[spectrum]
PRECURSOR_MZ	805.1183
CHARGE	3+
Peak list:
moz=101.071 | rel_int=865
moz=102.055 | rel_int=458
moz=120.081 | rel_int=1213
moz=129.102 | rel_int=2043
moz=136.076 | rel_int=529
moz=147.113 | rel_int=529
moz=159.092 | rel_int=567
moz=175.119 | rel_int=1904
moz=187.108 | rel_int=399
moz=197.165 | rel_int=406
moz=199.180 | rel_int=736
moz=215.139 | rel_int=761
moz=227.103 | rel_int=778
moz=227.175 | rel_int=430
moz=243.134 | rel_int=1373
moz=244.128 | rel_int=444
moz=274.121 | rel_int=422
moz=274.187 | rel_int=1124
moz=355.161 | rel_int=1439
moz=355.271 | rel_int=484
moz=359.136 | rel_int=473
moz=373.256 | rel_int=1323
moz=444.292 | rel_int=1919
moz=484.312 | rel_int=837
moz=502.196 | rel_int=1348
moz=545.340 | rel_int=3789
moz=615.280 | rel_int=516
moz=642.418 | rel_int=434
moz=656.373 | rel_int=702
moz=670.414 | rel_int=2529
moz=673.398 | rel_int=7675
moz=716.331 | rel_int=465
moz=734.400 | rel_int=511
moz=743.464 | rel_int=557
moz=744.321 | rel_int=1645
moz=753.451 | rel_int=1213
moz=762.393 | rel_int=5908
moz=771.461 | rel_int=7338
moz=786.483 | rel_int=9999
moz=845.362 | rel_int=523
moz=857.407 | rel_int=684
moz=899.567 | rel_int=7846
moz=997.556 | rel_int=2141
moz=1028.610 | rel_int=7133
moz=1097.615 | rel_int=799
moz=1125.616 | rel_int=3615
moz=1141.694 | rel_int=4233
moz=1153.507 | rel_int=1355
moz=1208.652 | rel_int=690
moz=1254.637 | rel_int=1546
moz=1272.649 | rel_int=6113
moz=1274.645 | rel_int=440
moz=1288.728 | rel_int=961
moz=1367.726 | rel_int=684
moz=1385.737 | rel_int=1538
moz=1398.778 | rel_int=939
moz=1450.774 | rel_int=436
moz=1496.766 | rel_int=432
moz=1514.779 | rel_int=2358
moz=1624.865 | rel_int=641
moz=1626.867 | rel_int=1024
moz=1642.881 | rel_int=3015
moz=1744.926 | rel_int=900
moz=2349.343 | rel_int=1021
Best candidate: KILESVTPEQM[+15.9949]LEILQTAVVR (confidence 99%)
PTMs: oxidation on M11
Formula: C106H185N27O34S
Explained intensity: 83%
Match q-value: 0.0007
Stretches of unproven order: K1-L3, S5-V6, P8-E9
Peaks accounted for: 101.071: imm(Q); 102.055: imm(E); 175.119: y1; 187.108: int. SV; 199.180: int. IL-CO; 215.139: int. LE-CO; 227.103: int. PE; 227.175: int. IL; 243.134: int. LE; 274.187: y2; 355.161: int. PEQ; 355.271: b3; 373.256: y3; 444.292: y4; 484.312: b4; 502.196: int. PEQM[+15.9949]; 545.340: y5; 615.280: int. PEQM[+15.9949]L; 642.418: a6; 656.373: y6-NH3; 670.414: b6; 673.398: y6; 743.464: a7; 744.321: int. PEQM[+15.9949]LE; 753.451: b7-H2O; 771.461: b7; 786.483: y7; 899.567: y8; 997.556: b9; 1028.610: y9; 1097.615: a10; 1125.616: b10; 1141.694: y10; 1208.652: b11-CH4SO; 1254.637: b11-H2O; 1272.649: b11; 1288.728: y11; 1367.726: b12-H2O; 1385.737: b12; 1398.778: y12-H2O; 1450.774: b13-CH4SO; 1496.766: b13-H2O; 1514.779: b13; 1624.865: y14-H2O; 1642.881: y14

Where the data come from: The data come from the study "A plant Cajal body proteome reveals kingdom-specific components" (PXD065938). Organism of origin: Nicotiana benthamiana. Peptides were produced with trypsin as the protease. Charge deconvolution was applied to those fragments whose charge was readable.